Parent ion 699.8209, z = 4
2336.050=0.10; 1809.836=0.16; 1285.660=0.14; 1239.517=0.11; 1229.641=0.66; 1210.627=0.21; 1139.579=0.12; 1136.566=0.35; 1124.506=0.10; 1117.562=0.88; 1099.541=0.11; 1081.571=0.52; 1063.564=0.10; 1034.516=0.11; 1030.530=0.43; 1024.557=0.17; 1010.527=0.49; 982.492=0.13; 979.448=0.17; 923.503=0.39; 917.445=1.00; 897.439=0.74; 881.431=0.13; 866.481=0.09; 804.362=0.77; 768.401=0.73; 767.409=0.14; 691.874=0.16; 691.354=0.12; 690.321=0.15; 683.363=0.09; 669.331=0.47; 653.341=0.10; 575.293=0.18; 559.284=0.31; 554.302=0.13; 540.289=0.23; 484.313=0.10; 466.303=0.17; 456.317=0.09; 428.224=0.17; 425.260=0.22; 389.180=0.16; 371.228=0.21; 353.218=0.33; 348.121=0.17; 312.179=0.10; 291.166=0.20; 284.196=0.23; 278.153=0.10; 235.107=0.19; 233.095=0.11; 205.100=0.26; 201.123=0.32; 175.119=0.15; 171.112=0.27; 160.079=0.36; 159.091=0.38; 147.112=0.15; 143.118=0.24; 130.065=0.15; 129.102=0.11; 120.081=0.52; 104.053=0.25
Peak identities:
  175.119 y1
  312.179 y2
  425.260 y3
  540.289 y4
  669.331 y5
  768.401 y6
  897.439 y7
  1010.527 y8
  1139.579 y9
  1809.836 y14
  2336.050 y19
  233.095 b2
  348.121 b3
  1124.506 b10
  205.100 a2
  104.053 imm M
  159.091 imm W
First choice: MTDLSDNPIHESMWELEVEDLHR
Chance of being right: 0.99
Modified residues: none
Elemental formula: C119H182N32O42S2
Share of listed intensity explained: 29%
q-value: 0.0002
Measured neutral mass: 2795.254 Da
Order not shown by the fragments: M1-T2, S5-I9, E11-W14

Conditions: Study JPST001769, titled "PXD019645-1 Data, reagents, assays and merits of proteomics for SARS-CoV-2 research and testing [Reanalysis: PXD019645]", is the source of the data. Digest: trypsin. Acquired on Orbitrap Fusion Lumos.